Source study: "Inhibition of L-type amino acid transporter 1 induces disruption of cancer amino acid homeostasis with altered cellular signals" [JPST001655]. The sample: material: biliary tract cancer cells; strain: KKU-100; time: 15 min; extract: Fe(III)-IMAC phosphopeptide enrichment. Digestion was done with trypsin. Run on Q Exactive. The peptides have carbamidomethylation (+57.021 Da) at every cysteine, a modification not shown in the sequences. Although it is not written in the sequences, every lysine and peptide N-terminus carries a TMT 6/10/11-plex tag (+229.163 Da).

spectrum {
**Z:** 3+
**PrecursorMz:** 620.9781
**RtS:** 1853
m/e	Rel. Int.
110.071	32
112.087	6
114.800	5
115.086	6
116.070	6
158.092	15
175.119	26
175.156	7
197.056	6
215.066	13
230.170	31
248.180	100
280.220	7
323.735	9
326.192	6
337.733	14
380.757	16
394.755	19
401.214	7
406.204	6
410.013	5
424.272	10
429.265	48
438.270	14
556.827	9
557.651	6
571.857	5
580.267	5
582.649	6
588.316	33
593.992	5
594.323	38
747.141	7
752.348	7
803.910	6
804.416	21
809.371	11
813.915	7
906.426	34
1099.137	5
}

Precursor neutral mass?
Applying (m/z − 1.00728) × 3 yields 1859.912 Da.

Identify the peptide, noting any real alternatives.
- KSNS[+79.9663]PGTASSGSSR | 99%

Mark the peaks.
R-NH3 immonium at 112.087, y1-NH3 at 158.092, y1 at 175.119, tag ion at 230.170, b2++ at 337.733, b3++ at 394.755, y4 at 406.204, b4-H3PO4++ at 429.265, b7-H3PO4++ at 556.827, y6 at 580.267, parent-H3PO4+++ at 588.316, y8 at 752.348, y9 at 809.371, y10 at 906.426

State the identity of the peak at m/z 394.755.
m/z 394.755 corresponds to b3++, i.e. the first 3 residues (KSN), charge 2+.

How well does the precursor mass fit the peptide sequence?
Error in ppm: -1.0 (calculated m/z 620.9787).

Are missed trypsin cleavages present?
1 missed, following K1.